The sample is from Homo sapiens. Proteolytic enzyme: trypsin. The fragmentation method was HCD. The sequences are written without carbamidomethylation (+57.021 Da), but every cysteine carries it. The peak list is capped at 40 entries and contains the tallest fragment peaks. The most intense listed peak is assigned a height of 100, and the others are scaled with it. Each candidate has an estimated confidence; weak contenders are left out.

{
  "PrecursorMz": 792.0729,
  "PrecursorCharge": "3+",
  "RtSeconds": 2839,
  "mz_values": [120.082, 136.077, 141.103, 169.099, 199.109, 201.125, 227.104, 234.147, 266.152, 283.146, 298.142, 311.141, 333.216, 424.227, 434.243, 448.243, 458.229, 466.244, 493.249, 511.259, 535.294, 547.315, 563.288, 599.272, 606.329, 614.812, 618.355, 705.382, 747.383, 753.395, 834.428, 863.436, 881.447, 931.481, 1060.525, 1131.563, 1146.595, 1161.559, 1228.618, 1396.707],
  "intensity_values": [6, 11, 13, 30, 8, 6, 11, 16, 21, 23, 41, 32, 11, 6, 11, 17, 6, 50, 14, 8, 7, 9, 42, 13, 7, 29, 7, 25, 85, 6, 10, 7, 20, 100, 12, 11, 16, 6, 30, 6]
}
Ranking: {"YFISLQ(deam)QPPAPAEPESAVDVSK": "80%", "YFISLQQ(deam)PPAPAEPESAVDVSK": "15%"}
Protein match: E3 ubiquitin-protein ligase RNF25 (RNF25, Q96BH1)
Residues: 261-282
Measured neutral mass: 2373.197 Da
Labelled peaks (best match): 120.082 is F immonium; 136.077 is Y immonium; 141.103 is internal-PA-CO; 169.099 is internal-PA; 199.109 is internal-EP-CO; 201.125 is internal-IS; 227.104 is internal-EP; 234.147 is y2; 266.152 is internal-PPA; 283.146 is a2; 298.142 is internal-PAE; 311.141 is b2; 333.216 is y3; 424.227 is b3; 434.243 is internal-PPAPA; 448.243 is y4; 458.229 is internal-SLQ(deam)Q; 466.244 is y9 2+; 493.249 is b4-H2O; 511.259 is b4; 547.315 is y5; 563.288 is internal-PPAPAE; 599.272 is internal-PESAVD; 606.329 is b5-H2O; 614.812 is y12 2+; 618.355 is y6; 705.382 is y7; 747.383 is y15 2+; 753.395 is b6; 834.428 is y8; 863.436 is b7-H2O; 881.447 is b7; 931.481 is y9; 1060.525 is y10; 1131.563 is y11; 1146.595 is b10; 1228.618 is y12; 1396.707 is y14